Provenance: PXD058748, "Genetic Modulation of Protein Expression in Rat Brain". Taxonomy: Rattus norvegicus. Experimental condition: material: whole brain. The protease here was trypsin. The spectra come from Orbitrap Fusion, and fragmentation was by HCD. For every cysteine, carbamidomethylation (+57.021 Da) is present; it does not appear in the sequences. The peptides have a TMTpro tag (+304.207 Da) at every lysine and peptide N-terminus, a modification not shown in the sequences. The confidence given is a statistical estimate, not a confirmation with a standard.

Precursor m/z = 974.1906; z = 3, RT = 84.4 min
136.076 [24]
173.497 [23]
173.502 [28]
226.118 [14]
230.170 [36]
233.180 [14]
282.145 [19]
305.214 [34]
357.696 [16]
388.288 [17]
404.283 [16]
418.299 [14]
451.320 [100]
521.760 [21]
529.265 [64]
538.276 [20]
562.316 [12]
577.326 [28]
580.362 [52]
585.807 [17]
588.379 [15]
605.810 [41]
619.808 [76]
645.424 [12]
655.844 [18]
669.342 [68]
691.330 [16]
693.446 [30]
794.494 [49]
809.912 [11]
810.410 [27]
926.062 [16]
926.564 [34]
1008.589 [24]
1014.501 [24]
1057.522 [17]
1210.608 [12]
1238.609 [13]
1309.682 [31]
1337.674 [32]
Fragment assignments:
immonium Y	136.076
intact tag	305.214
y1+	451.320
b7-H2O++	529.265
b7++	538.276
y2+	580.362
b8++	619.808
b9++	669.342
internal PTTYID	691.330
y3+	693.446
y4+	794.494
b12-H2O++	809.912
b12-NH3++	810.410
y6+	1008.589
b15++	1014.501
a8+	1210.608
b8+	1238.609
a9+	1309.682
b9+	1337.674
Sequence: RQNGEEGYVPTTYIDVTLEK - high, 90%
Elemental formula: C117[13C]14H208N28[15N]4O42
Precursor mass error: +0.8 ppm
Precursor neutral mass: 2919.550 Da
Order not shown by the fragments: R1-G7, P10-I14